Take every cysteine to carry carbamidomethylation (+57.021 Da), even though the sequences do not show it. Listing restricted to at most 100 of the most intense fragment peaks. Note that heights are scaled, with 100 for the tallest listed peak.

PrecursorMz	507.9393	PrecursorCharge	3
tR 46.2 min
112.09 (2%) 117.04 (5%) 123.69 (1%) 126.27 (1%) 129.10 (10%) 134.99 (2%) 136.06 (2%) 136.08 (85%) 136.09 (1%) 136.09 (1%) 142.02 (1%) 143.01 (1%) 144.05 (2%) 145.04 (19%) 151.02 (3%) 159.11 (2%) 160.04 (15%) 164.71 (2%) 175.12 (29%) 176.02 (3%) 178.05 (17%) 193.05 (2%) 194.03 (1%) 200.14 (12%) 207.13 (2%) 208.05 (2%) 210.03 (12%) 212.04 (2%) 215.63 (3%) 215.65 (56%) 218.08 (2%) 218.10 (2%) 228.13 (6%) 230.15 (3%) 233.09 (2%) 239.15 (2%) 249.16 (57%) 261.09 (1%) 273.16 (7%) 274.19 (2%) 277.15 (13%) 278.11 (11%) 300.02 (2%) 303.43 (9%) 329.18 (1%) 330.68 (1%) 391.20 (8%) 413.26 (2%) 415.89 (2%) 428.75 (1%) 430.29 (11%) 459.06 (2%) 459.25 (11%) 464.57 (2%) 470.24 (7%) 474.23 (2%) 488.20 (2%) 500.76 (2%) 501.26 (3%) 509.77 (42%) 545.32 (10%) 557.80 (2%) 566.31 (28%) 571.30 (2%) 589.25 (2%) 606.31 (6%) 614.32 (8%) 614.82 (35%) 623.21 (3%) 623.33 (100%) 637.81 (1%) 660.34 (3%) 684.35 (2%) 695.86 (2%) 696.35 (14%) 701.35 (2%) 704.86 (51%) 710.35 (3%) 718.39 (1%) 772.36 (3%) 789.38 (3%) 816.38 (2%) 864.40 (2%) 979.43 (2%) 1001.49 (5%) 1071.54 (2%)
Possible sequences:
1. LYNLTKEDDVRR: very strong, 99%
Elemental formula: C65H108N20O22; Theoretical neutral mass: 1520.7947 Da; Precursor error: +0.9 ppm; Intensity explained: 79%; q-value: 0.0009; Protein's organism: Drosophila virilis; Measured neutral mass: 1520.796 Da; Order taken from the database: V10-R11
Interpreted peaks:
| m/z | ion |
|---|---|
| 175.12 | y1 |
| 430.29 | y3 |
| 215.65 | y3^2 |
| 545.32 | y4 |
| 273.16 | y4^2 |
| 660.34 | y5 |
| 330.68 | y5^2 |
| 789.38 | y6 |
| 459.25 | y7^2 |
| 509.77 | y8^2 |
| 566.31 | y9^2 |
| 623.33 | y10^2 |
| 415.89 | y10^3 |
| 704.86 | y11^2 |
| 470.24 | y11^3 |
| 277.15 | b2 |
| 391.20 | b3 |
| 413.26 | y3-NH3 |
| 207.13 | y3-NH3^2 |
| 772.36 | y6-NH3 |
| 1001.49 | y8-NH3 |
| 500.76 | y8-H2O^2 |
| 501.26 | y8-NH3^2 |
| 557.80 | y9-NH3^2 |
| 614.32 | y10-H2O^2 |
| 614.82 | y10-NH3^2 |
| 695.86 | y11-H2O^2 |
| 696.35 | y11-NH3^2 |
| 249.16 | a2 |
| 200.14 | int(NL-CO) |
| 228.13 | int(NL) |
| 230.15 | int(TK) |
| 278.11 | int(YN) |
| 329.18 | int(NLT) |
| 488.20 | int(KEDD) |
| 112.09 | Imm-R-NH3 |
| 136.08 | Imm-Y |

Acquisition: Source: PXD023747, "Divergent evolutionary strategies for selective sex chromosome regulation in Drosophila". Origin (species): Drosophila virilis. Recorded for this sample: treatment: FLAG-only control pull-down; extract: anti-FLAG affinity purification, on-bead tryptic digest. The protein sample was treated with trypsin for digestion. The peptide ions were fragmented by HCD; the mass spectrometer was Q Exactive HF.